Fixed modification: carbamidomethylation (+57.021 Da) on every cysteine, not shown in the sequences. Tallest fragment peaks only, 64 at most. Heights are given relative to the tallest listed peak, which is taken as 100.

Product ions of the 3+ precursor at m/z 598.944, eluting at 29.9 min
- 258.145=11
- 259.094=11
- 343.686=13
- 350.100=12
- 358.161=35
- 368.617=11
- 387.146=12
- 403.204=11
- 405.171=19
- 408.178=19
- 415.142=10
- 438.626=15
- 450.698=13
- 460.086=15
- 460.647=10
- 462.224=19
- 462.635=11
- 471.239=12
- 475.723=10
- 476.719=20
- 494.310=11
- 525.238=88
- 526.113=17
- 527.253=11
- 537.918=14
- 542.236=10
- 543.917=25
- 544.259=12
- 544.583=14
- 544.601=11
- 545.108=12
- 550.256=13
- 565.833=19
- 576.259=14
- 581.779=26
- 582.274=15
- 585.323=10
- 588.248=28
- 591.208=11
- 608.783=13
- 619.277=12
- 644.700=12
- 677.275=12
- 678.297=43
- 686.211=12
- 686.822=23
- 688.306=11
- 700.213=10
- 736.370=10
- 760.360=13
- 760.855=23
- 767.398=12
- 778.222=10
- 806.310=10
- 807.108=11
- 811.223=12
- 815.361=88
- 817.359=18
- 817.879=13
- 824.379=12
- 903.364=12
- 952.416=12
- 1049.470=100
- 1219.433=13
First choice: FQEEVIPHHSEWEK
Confidence in the match: very high
Next best: none in contention
Mods: none; Molecular formula: C82H115N21O25; Calculated mass: 1793.8373 Da; Matched intensity: 48%; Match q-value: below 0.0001; Peptide ends: one end was not made by the enzyme
Identified fragments:
* 258.145 = y2-H2O
* 387.146 = QEE internal
* 405.171 = b3
* 408.178 = y6++
* 462.224 = y3
* 471.239 = EEVI internal
* 476.719 = y7++
* 525.238 = y8++
* 550.256 = b9-H2O++
* 581.779 = y9++
* 588.248 = PHHSE internal
* 678.297 = y5
* 686.822 = y11-H2O++
* 760.360 = y12++
* 815.361 = y6
* 824.379 = y13++
* 952.416 = y7
* 1049.470 = y8

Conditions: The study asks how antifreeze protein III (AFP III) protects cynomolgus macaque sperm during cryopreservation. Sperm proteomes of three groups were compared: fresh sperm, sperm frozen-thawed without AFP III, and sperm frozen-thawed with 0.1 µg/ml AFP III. The sample: organism: Macaca fascicularis; material: sperm. Digestion was done with trypsin. Mass spectrometer used: timsTOF Pro.